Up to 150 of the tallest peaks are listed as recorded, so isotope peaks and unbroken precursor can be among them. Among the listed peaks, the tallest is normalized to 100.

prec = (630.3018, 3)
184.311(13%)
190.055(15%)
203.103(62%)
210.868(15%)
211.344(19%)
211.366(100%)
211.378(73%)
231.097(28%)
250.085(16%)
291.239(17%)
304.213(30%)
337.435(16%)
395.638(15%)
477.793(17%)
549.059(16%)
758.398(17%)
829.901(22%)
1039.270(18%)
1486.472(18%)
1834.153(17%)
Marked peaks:
  829.901 y15(2+)
  231.097 b2 +TE
  203.103 a2
Sequence: TEIMAHSPM(+15.99)VTTNSPTR, probability 35%; else TEIM(+15.99)AHSPMVTTNSPTR, probability 25%
The fragments leave the site open.

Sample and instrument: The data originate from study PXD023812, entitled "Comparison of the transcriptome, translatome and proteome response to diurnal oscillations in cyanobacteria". Sample origin: Synechocystis sp. PCC 6803 substr. GT-I. The sample: strain: PCC 6803 substrain GT-I; material: cells; medium: BG-11; setting: turbidostat photobioreactor, artificial day-night light regime, 7% CO2. The digest was prepared with trypsin. How were the spectra acquired? On Q Exactive HF, using HCD.